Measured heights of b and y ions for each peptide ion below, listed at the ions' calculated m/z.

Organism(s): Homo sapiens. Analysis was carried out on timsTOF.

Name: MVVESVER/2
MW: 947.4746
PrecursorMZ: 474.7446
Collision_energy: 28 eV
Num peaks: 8
231.116 44 b2
304.162 22 y2
403.230 20 y3
490.262 64 y4
546.259 30 b5
619.305 51 y5
718.373 100 y6
817.441 25 y7

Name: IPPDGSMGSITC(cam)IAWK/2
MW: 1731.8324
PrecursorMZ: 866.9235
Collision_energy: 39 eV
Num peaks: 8
404.229 37 y3
698.318 54 b7
755.339 40 b8
778.392 67 y6
955.455 100 b10
1056.503 42 b11
1329.618 60 b13
1522.703 30 y14

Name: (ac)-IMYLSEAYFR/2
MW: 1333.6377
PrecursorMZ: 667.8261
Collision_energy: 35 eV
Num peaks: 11
287.142 83 b2
322.187 65 y2
450.206 50 b3
556.288 75 y4
563.290 62 b4
650.322 29 b5
685.330 38 y5
772.362 100 y6
885.446 88 y7
1048.510 69 y8
1179.550 23 y9

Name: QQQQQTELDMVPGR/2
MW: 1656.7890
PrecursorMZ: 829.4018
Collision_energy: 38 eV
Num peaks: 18
232.140 94 y2
257.124 34 b2
329.193 100 y3
428.262 25 y4
513.242 23 b4
559.302 43 y5
641.300 15 b5
674.329 39 y6
787.413 25 y7
871.390 44 b7
916.456 37 y8
1017.503 25 y9
1099.501 40 b9
1145.562 22 y10
1230.542 25 b10
1273.620 28 y11
1329.610 28 b11
1401.679 32 y12

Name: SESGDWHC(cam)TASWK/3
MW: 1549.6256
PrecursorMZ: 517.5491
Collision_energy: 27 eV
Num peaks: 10
376.673 71 y6^2+
420.224 51 y3
445.203 49 y7^2+
491.261 79 y4
538.243 100 y8^2+
592.309 64 y5
595.756 66 y9^2+
667.783 76 y11^2+
752.340 56 y6
889.398 32 y7